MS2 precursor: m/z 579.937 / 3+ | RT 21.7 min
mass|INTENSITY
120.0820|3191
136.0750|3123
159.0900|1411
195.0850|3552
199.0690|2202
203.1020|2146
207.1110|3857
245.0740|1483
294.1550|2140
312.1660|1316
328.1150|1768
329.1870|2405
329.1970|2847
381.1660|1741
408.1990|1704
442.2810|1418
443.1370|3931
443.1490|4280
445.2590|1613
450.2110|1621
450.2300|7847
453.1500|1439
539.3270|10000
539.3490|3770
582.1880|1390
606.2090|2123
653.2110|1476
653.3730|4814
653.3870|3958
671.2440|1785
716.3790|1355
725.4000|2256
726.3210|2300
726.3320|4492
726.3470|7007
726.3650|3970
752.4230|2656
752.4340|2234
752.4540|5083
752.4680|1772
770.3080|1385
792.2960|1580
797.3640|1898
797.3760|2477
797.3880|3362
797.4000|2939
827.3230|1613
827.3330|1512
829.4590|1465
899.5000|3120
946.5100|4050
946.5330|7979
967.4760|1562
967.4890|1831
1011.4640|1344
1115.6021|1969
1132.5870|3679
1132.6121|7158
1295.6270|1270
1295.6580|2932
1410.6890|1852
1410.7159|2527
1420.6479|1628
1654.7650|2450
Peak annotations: 329.1970 is y3, 442.2810 is y4, 539.3270 is y5, 653.3730 is y6, 752.4340 is y7, 445.2590 is y8^2, 946.5330 is y9, 1132.6121 is y10, 1295.6580 is y11, 1410.6890 is y12, 199.0690 is b2, 328.1150 is b3, 443.1370 is b4, 606.2090 is b5, 792.2960 is b6, 312.1660 is y3-17, 294.1550 is GHV internal, 381.1660 is WGH internal, 408.1990 is GHVN internal, 136.0750 is Imm-Y, 159.0900 is Imm-W
Best hit: (pyro)-QSEDYWGHVNPIGPR, probability 99%
Elemental formula: C78H108N22O24
Share of listed intensity explained: 36%
Organism: Homo sapiens
Precursor neutral mass: 1736.789 Da

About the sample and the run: The sample was taken from Homo sapiens. Sample details: run type: fraction series; strain: IHW09090; material: HLA-homozygous B lymphoblastoid cells; medium: RPMI with 15% fetal bovine serum and sodium pyruvate; extract: HLA-DQ-bound peptides (SPVL3 antibody affinity eluate); fraction: RP-HPLC fraction 22. The workflow contained no protease digestion step. The instrument used was TripleTOF 5600.